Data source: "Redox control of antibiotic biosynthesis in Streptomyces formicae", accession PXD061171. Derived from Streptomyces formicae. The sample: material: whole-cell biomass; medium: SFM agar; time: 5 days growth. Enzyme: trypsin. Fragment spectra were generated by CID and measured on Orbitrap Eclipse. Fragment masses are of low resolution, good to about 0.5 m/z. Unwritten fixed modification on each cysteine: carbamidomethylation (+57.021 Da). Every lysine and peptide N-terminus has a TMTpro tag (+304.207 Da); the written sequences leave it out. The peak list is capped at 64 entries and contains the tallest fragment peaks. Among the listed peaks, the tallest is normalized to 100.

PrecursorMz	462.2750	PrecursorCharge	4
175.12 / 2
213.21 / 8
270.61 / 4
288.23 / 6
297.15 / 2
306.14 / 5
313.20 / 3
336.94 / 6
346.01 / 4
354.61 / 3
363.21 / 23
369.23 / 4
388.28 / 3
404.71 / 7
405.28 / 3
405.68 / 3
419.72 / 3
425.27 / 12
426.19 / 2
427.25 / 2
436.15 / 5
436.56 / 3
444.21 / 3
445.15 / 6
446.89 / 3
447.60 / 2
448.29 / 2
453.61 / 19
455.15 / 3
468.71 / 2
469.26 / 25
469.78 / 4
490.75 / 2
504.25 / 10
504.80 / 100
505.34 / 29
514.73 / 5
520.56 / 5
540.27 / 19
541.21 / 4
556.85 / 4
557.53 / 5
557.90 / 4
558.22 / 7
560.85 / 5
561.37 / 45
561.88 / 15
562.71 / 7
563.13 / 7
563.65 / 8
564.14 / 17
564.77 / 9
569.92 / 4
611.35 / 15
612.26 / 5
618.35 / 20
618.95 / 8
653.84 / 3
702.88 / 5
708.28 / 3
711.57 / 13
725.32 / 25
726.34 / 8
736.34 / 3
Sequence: KAEAINADHIR
Estimated confidence: 99%
Mods: only the fixed ones
Theoretical neutral mass: 1845.0718 Da
Share of listed intensity explained: 54%
Backbone bonds with an ion: 8 of 10
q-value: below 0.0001
Measured neutral mass: 1845.071 Da
Order not fixed by the main ion series: K1-E3
Fragment matches: 504.80 (b4(2+)), 561.37 (b5(2+)), 469.26 (b3(2+)), 725.32 (y6), 363.21 (y6(2+)), 618.35 (b6(2+)), 540.27 (y4), 611.35 (y5), 711.57 (b8(2+)), 425.27 (y3), 726.34 (y6+i), 288.23 (y2), 612.26 (y5+i), 541.21 (y4+i), 426.19 (y3+i), 175.12 (y1)